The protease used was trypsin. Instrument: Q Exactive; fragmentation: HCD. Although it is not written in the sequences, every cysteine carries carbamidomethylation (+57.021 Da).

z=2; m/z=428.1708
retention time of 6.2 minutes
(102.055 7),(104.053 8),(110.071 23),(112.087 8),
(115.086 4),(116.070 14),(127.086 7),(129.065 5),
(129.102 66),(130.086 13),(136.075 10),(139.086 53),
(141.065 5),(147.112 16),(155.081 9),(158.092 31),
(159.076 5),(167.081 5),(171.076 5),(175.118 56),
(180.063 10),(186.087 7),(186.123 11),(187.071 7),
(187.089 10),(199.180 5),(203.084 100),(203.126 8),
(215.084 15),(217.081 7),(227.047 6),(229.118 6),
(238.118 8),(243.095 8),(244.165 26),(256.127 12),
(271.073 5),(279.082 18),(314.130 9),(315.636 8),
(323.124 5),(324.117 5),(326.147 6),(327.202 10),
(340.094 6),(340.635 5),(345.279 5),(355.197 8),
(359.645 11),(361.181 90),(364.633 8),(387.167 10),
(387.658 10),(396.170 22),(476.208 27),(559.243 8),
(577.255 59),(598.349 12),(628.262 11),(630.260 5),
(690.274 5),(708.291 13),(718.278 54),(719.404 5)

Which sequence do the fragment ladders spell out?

The precursor m/z of 428.1708 at charge 2+ translates to a neutral mass of 854.327 Da.

y series, reading in from the C-terminus, initial value water plus a proton (19.018):
y1 175.118: +156.100 = R
y(n) 361.181: +186.063 = maybe W, or A + D, or E + G; order not shown
y(n) 476.208: +115.027 = D
y(n) 577.255: +101.047 = T
y(n) 708.291: +131.036 = M
From the final y ion to the full peptide (MH+): 147.04 = M(+15.99)

These steps get as far as M[Oxidation]MTD<186.063>R, leaving the gaps open.

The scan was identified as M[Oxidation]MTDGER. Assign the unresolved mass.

186.063 = GE (calculated 186.064)
The peptide's calculated mass is 854.326 Da.

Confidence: high
Explained peaks:
- imm(E), 102.06
- imm(M), 104.05
- imm(R-17), 112.09
- y1-17, 158.09
- y1, 175.12
- b2-64, 215.08
- b2, 279.08
- y3, 361.18
- prec-64^2+, 396.17
- y4, 476.21
- y5-18, 559.24
- y5, 577.26
- y6, 708.29